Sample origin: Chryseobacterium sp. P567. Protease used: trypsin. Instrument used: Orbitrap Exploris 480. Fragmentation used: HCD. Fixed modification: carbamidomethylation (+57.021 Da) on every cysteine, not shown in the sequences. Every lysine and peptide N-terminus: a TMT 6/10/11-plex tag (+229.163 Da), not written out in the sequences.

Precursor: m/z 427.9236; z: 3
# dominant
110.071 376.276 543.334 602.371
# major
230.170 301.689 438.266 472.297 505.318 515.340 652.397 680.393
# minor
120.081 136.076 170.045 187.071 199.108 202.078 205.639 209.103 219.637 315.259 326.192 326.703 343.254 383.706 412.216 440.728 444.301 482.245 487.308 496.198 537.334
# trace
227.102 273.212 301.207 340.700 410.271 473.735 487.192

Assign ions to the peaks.
110.071 imm. H, 199.108 internal-PE-CO, 209.103 internal-AH, 227.102 internal-PE, 230.170 whole tag, 301.689 y3++, 315.259 a1+, 340.700 b4++, 343.254 b1+, 376.276 y1+, 444.301 a2+, 472.297 b2+, 487.308 y2-H2O+, 505.318 y2+, 515.340 a3+, 543.334 b3+, 602.371 y3+, 652.397 a4+, 680.393 b4+

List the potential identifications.
LEAHPEK
Posterior probability: 95%

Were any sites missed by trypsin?
None were missed.

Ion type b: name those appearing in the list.
b1, b2, b3 and b4.

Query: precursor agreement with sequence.
Compared with the calculated m/z (427.9238), the error amounts to -0.4 ppm.

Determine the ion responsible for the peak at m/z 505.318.
mz=505.318; ion=y2+; description=the last 2 residues (EK), charge 1+